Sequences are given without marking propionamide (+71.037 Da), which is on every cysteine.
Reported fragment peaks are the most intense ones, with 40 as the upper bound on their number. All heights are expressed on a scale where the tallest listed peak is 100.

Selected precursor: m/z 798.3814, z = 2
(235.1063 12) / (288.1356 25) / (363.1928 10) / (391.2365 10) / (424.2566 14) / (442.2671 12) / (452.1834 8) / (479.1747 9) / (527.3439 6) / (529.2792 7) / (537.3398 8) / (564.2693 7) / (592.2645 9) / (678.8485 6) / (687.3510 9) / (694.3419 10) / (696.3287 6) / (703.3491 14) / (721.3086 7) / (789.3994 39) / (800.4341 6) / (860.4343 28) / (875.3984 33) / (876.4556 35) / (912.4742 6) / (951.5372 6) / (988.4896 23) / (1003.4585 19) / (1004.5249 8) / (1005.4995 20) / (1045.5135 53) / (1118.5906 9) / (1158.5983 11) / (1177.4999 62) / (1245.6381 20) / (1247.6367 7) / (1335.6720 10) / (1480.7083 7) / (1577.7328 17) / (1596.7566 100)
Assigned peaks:
* 703.35 = y6
* 875.40 = y8 +GD
* 1003.46 = y9 +Q
* 1177.50 = y10 +C
* 235.11 = b2 +FS
* 288.14 = b3-H2O
Putative IDs: {"FSAICQGDGTWSPR": "good"}
Calculated mass: 1594.7198 Da
Error: +17.8 ppm
Explained intensity: 23%
Cleavages seen: 5 of 13
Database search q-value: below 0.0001
Species: Homo sapiens
Order taken from the database: F1-S2, A3-I4, G7-D8, G9-R14

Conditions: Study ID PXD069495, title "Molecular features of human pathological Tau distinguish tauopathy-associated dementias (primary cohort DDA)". Sample source (organism): Homo sapiens. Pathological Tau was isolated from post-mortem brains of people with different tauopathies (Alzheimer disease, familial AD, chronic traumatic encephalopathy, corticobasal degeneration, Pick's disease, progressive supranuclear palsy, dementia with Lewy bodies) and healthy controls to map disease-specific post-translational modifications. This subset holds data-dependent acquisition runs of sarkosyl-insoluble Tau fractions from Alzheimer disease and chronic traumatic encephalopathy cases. Conditions of this sample: material: cerebral cortex; clinical group: Alzheimer disease; extract: sarkosyl-insoluble fraction. For digestion, trypsin was used. The instrument was timsTOF Pro.